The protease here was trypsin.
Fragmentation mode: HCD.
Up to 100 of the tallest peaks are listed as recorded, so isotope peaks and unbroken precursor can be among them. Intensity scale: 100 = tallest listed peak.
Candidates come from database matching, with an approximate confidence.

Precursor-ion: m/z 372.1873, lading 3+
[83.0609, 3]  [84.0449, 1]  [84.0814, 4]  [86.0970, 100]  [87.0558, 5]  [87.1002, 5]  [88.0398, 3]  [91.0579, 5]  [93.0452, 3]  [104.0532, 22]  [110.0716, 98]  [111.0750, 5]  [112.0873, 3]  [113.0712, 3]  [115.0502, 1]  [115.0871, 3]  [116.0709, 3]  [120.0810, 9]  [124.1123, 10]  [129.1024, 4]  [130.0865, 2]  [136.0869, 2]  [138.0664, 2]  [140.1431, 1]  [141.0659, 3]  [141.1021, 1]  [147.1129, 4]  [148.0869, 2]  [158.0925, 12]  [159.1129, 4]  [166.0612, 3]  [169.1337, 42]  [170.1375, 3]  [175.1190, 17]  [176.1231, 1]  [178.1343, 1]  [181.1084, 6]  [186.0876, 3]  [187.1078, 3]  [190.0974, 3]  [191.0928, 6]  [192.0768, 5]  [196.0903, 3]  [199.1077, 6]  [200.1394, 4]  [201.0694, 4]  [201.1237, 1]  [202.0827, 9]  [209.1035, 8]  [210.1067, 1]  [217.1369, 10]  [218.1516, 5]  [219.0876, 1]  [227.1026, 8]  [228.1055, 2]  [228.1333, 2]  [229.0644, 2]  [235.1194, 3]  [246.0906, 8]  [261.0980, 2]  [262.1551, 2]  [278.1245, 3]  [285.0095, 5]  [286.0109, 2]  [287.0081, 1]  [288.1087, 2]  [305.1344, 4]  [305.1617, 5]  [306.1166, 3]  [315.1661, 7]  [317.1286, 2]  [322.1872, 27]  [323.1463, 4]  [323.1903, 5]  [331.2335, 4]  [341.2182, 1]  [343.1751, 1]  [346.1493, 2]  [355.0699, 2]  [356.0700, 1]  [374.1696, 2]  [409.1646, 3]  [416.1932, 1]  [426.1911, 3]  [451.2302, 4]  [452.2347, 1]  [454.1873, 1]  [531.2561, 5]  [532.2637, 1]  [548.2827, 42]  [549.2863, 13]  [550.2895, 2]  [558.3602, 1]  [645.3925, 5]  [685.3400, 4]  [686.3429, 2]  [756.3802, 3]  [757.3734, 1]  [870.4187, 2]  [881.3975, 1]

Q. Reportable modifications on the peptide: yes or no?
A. No, none to report.

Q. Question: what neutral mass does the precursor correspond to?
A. The calculation (m/z − 1.00728) × 3 returns 1113.540 Da.

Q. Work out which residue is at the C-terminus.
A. R, arginine.

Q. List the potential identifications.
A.
  LMNAHPEFR (99%)

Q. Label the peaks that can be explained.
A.
  175.1190 y1
  322.1872 y2
  451.2302 y3
  548.2827 y4
  685.3400 y5
  343.1751 y5++
  756.3802 y6
  870.4187 y7
  158.0925 y1-NH3
  305.1617 y2-NH3
  531.2561 y4-NH3
  217.1369 a2
  181.1084 int AH-CO
  186.0876 int NA
  199.1077 int PE-CO
  209.1035 int AH
  227.1026 int PE
  235.1194 int HP
  246.0906 int MN
  317.1286 int MNA
  323.1463 int NAH
  374.1696 int PEF
  454.1873 int MNAH
  84.0449 Imm-E-H2O
  86.0970 Imm-L/I
  87.0558 Imm-N
  104.0532 Imm-M
  110.0716 Imm-H
  112.0873 Imm-R-NH3
  120.0810 Imm-F
  87.1002 Imm-L/I iso1
  111.0750 Imm-H iso1
  176.1231 y1 iso1
  210.1067 int AH iso1
  228.1055 int PE iso1
  323.1903 y2 iso1
  452.2347 y3 iso1
  532.2637 y4-NH3 iso1
  549.2863 y4 iso1
  550.2895 y4 iso2
  686.3429 y5 iso1

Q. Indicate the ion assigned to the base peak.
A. The peak at m/z 86.0970 belongs to Imm-L/I, i.e. the immonium ion of leucine or isoleucine.

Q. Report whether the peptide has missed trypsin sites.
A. Count: 0.